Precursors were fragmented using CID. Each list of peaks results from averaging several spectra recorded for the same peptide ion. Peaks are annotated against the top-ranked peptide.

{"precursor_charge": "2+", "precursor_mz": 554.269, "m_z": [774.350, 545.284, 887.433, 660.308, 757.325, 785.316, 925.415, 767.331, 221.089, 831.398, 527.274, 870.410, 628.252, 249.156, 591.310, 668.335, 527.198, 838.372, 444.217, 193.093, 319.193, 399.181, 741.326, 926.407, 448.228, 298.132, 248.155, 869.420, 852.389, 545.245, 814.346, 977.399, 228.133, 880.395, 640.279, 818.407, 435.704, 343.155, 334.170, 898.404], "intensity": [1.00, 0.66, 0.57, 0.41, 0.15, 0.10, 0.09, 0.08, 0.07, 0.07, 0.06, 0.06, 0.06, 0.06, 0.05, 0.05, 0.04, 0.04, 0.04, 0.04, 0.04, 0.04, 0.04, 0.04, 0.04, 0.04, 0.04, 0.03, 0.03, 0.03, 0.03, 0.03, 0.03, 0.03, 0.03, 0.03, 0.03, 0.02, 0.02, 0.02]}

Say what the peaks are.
{"774.350": "y7", "545.284": "y5", "887.433": "y8", "757.325": "y7-17", "221.089": "b2", "527.274": "y5-18", "870.410": "y8-17", "444.217": "y8^2", "193.093": "a2", "319.193": "y3", "399.181": "int. PEAT", "298.132": "int. PEA", "248.155": "y2", "869.420": "y8-18", "228.133": "int. LN", "435.704": "y8-17^2", "343.155": "int. LND", "334.170": "b3"}

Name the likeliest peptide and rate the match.
* GYLNDPEATK (0.99)

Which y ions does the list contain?
y2, y3, y5, y7 and y8.

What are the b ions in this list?
b2 and b3.

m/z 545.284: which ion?
m/z 545.284, ion y5, the last 5 residues (PEATK), charge 1+.